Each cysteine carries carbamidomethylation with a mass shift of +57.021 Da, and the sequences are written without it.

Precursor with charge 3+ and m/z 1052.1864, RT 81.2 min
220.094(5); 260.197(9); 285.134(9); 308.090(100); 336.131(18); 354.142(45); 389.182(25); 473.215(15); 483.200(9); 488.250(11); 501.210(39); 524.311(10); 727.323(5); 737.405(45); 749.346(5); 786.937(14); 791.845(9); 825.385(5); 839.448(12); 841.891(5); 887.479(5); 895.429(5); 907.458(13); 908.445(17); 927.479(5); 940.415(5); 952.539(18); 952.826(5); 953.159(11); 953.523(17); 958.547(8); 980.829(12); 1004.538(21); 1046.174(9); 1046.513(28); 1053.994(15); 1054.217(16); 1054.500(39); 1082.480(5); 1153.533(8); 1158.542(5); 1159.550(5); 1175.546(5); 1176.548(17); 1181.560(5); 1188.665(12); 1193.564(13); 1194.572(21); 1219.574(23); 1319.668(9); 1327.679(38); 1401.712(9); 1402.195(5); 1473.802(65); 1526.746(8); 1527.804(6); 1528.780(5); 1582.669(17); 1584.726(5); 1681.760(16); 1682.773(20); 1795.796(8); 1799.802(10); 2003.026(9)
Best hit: ESHFPVQDNVGGDAEVPSTHVLSLDYTLK, highly likely, 90%
PTMs: none
Molecular formula: C139H212N36O48
Mass error: +3.8 ppm
Share of listed intensity explained: 50%
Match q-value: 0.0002
Taxon: Ixodes scapularis
Assigned peaks:
y2	260.197
internal HF	285.134
b3-H2O	336.131
b3	354.142
a4	473.215
b4-H2O	483.200
b4	501.210
y4	524.311
b14 2+	727.323
y13 2+	737.405
y14 2+	786.937
b15 2+	791.845
b7	825.385
y7	839.448
b8	940.415
y8	952.539
precursor-H2O 3+	1046.174
precursor-NH3 3+	1046.513
b10	1153.533
b22 2+	1158.542
y10	1188.665
b23-NH3 2+	1193.564
y25 2+	1327.679
y13	1473.802
b15	1582.669
b16	1681.760
b16 isotope	1682.773

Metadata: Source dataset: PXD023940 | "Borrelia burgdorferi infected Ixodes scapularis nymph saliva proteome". Peptides were generated by digestion with trypsin. Tandem mass spectra were obtained on Q Exactive.